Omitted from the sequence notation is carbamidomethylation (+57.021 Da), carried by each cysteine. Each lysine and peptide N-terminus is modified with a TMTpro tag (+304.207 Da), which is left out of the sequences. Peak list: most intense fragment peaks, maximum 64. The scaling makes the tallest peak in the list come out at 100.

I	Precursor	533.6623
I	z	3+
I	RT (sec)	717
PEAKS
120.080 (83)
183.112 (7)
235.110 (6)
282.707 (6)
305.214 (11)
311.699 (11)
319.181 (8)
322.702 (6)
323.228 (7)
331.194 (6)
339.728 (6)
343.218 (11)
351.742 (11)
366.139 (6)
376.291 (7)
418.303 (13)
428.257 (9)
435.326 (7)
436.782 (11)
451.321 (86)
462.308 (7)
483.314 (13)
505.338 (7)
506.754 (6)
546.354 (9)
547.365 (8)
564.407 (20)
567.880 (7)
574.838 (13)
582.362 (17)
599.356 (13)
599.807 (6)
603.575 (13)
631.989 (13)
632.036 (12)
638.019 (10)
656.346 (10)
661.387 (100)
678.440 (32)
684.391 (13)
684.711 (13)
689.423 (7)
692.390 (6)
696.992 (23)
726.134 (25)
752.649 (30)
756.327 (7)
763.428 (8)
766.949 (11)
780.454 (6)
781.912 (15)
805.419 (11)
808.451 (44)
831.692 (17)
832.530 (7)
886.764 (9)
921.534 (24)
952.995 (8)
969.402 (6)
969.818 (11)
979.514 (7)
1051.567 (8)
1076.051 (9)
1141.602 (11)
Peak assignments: 451.321 y1, 564.407 y2, 282.707 y2^2, 678.440 y3, 339.728 y3^2, 418.303 b1, 546.354 b2, 661.387 b3, 808.451 b4, 921.534 b5, 120.080 imm F, 305.214 cleaved tag
Candidate: LQDFINIK
Chance of being right: 0.99
PTMs: only the fixed ones
Theoretical neutral mass: 1597.9689 Da
Error: -2.4 ppm
Explained intensity: 45%
Cleavages seen: 7 of 7
Species: Homo sapiens
Measured neutral mass: 1597.965 Da

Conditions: Origin (species): Homo sapiens. Experimental condition: run type: fraction series; material: spinal cord tissue; extract: high-pH reversed-phase peptide fraction; fraction: 24. Proteolysis was carried out with trypsin. How were the spectra acquired? On Orbitrap Astral, using HCD.